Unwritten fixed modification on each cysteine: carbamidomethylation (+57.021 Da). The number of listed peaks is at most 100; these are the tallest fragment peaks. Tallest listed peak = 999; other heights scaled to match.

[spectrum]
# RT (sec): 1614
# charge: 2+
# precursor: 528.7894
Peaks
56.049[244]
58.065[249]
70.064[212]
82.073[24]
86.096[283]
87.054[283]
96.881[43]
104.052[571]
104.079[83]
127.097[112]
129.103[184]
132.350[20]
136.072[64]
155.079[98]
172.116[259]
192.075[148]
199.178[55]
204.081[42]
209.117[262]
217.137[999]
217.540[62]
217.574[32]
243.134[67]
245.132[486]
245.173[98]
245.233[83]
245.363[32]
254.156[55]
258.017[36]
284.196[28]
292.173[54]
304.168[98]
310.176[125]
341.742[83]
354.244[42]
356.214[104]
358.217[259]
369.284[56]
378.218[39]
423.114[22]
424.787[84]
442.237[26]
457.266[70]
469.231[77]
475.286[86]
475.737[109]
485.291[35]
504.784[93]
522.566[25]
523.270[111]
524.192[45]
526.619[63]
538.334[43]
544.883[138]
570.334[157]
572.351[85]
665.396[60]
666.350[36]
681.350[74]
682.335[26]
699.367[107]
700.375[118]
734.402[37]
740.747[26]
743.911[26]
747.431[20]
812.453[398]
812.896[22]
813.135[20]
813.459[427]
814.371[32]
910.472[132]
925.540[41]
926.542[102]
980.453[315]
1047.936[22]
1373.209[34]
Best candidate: MLLELFYK
Conf.: very likely
Elemental formula: C52H81N9O12S
Calculated monoisotopic mass: 1055.5725 Da
Precursor mass error: -7.8 ppm
Cleavages seen: 6 of 7
Observed mass: 1055.564 Da
Residues the ladder does not order: L5-F6
Peak labels: 217.137 -> a2, 104.052 -> imm M, 245.132 -> b2, 812.453 -> y6, 86.096 -> imm L/I, 358.217 -> b3, 129.103 -> y1-18, 570.334 -> y4, 910.472 -> b7, 310.176 -> y2, 699.367 -> y5, 681.350 -> y5-18, 925.540 -> y7, 682.335 -> y5-17

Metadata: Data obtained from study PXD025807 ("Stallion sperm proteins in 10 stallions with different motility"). The biological source of the sample is Equus caballus. Conditions of this sample: material: spermatozoa; method: reversed-phase UHPLC, positive ESI, Q-TOF, auto MS/MS, label-free. Digestion enzyme: trypsin. MS2 fragmentation method: CID.